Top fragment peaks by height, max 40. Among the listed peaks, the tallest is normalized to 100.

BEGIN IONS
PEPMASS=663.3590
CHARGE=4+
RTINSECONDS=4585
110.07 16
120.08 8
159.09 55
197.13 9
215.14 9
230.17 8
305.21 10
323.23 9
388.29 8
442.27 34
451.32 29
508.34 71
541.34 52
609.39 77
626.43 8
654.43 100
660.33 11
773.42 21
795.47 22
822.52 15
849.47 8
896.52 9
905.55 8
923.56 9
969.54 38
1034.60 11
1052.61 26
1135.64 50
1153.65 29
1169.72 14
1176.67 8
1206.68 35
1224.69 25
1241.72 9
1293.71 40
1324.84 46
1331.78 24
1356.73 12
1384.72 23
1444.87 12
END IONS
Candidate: (tmtpro)-HVLPATETAC(cam)LQETWTGK(tmtpro)
ID confidence: very high, 99%
Modifications: a TMTpro tag on the N-terminus, carbamidomethylation on C10 and a TMTpro tag on K18
Formula: C105[13C]14H190N26[15N]4O35S
Error: -0.5 ppm
Intensity explained: 72%
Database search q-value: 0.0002
Species: Rattus norvegicus
Measured neutral mass: 2649.407 Da
Residues whose order the peaks leave open: P4-A5, L11-E13
Fragment annotation: 110.07 -> imm H, 159.09 -> imm W, 305.21 -> whole tag, 442.27 -> b1, 451.32 -> y1, 508.34 -> y2, 541.34 -> b2, 609.39 -> y3, 626.43 -> a3, 654.43 -> b3, 795.47 -> y4, 822.52 -> b5, 896.52 -> y5, 905.55 -> b6-H2O, 923.56 -> b6, 1034.60 -> b7-H2O, 1052.61 -> b7, 1135.64 -> b8-H2O, 1153.65 -> b8, 1206.68 -> b9-H2O, 1224.69 -> b9, 1356.73 -> a10, 1384.72 -> b10

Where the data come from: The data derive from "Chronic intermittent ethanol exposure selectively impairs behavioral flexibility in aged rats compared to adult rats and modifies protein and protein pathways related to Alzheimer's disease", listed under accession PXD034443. Sample species: Rattus norvegicus. Recorded for this sample: material: hippocampus; time: young adult (8 weeks old at start); tmt mix: ethanol gavage and water gavage rats; fraction: 3. The protease used was trypsin. Instrument of acquisition: Q Exactive HF.